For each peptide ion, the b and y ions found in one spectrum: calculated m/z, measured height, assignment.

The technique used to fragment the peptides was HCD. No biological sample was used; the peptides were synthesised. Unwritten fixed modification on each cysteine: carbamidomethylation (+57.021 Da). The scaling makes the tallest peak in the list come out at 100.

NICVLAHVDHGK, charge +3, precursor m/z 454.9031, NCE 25
- (147.113,2) "y1"
- (204.134,4) "y2"
- (228.134,10) "b2"
- (341.193,8) "y3"
- (346.677,3) "y6++"
- (382.196,3) "y7++"
- (388.165,1) "b3"
- (438.738,9) "y8++"
- (456.220,3) "y4"
- (488.272,16) "y9++"
- (555.289,4) "y5"
- (568.287,100) "y10++"
- (624.830,8) "y11++"
- (692.347,6) "y6"
- (763.385,7) "y7"
- (876.469,10) "y8"

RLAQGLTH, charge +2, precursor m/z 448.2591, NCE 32
- (156.077,100) "y1"
- (235.148,2) "b4++"
- (257.124,24) "y2"
- (263.658,1) "b5++"
- (270.192,1) "b2"
- (341.230,2) "b3"
- (370.208,2) "y3"
- (370.724,3) "b7++"
- (427.230,3) "y4"
- (469.288,5) "b4"
- (526.310,26) "b5"
- (626.326,2) "y6"
- (639.394,29) "b6"
- (740.441,35) "b7"

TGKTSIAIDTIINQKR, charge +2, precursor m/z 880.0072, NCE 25
- (175.119,23) "y1"
- (287.171,20) "b3"
- (303.214,7) "y2"
- (388.219,26) "b4"
- (431.272,6) "y3"
- (475.251,18) "b5"
- (545.315,16) "y4"
- (588.335,57) "b6"
- (658.399,24) "y5"
- (659.372,35) "b7"
- (686.401,4) "y12++"
- (736.925,22) "y13++"
- (771.484,10) "y6"
- (772.456,33) "b8"
- (800.973,24) "y14++"
- (872.531,46) "y7"
- (887.483,31) "b9"
- (987.558,63) "y8"
- (1100.642,56) "y9"
- (1101.615,19) "b11"
- (1171.679,100) "y10"
- (1214.699,8) "b12"
- (1284.763,19) "y11"
- (1371.795,23) "y12"
- (1472.843,23) "y13"
- (1584.896,6) "b15"

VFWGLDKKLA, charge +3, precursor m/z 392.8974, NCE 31
- (203.139,25) "y2"
- (247.144,16) "b2"
- (331.234,30) "y3"
- (344.224,11) "y6++"
- (372.734,27) "y7++"
- (459.329,30) "y4"
- (465.774,65) "y8++"
- (539.308,34) "y9++"
- (574.356,23) "y5"
- (687.440,19) "y6"
- (744.461,100) "y7"

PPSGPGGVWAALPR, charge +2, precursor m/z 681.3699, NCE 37
- (175.119,10) "y1"
- (195.113,13) "b2"
- (272.172,28) "y2"
- (282.145,8) "b3"
- (339.166,13) "b4"
- (385.256,11) "y3"
- (456.293,15) "y4"
- (512.290,23) "y10++"
- (527.330,26) "y5"
- (540.801,8) "y11++"
- (550.262,4) "b7"
- (584.317,4) "y12++"
- (632.844,34) "y13++"
- (649.330,9) "b8"
- (713.409,77) "y6"
- (812.478,18) "y7"
- (835.410,5) "b9"
- (869.499,26) "y8"
- (906.447,6) "b10"
- (926.521,34) "y9"
- (977.484,8) "b11"
- (1023.573,58) "y10"
- (1080.595,58) "y11"
- (1090.568,6) "b12"
- (1167.627,100) "y12"
- (1264.680,59) "y13"

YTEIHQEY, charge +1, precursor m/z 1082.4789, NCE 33
- (182.081,16) "y1"
- (265.118,10) "b2"
- (394.161,43) "b3"
- (439.182,15) "y3"
- (507.245,14) "b4"
- (576.241,100) "y4"
- (644.304,70) "b5"
- (689.325,15) "y5"
- (772.362,46) "b6"
- (818.368,4) "y6"
- (901.405,31) "b7"
- (919.416,6) "y7"